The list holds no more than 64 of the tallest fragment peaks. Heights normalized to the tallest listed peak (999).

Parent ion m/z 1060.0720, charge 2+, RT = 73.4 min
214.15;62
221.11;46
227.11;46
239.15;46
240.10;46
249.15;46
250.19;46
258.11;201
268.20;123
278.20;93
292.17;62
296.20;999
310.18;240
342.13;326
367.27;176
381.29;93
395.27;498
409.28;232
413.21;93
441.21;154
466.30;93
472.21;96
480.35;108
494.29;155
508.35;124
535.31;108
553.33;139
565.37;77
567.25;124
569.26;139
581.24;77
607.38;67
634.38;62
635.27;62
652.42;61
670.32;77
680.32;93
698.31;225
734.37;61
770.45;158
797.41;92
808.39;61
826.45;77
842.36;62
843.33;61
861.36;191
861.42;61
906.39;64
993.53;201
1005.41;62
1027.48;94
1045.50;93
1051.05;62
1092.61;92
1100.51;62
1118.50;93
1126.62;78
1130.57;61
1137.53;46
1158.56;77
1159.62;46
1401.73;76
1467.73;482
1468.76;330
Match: VPVVLGSPEDVQEYIAIYK, 0.99
Mods: none | Chemical formula: C99H155N21O30 | Precursor mass error: +2.2 ppm | Backbone bonds with an ion: 11 of 18
Fragment assignments: 258.11 = internal QE; 268.20 = a3+; 292.17 = y2-H2O+; 296.20 = b3+; 310.18 = y2+; 367.27 = a4+; 395.27 = b4+; 409.28 = internal PVVL; 466.30 = internal PVVLG; 480.35 = a5+; 494.29 = y4+; 508.35 = b5+; 565.37 = b6+; 569.26 = internal PEDVQ; 607.38 = y5+; 734.37 = y12++; 770.45 = y6+; 797.41 = y14-H2O++; 993.53 = b10+; 1051.05 = precursor-H2O++; 1092.61 = b11+; 1126.62 = y9+; 1467.73 = y12+

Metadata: Sample: Oncorhynchus mykiss. Conditions of this sample: material: posterior intestinal mucosa; treatment: Yersinia ruckeri biotype 1 (CSF007-82) bath exposure; time: 3 days post exposure; extract: FASP tryptic digest. Peptides were generated by digestion with trypsin. Acquired on TripleTOF 5600.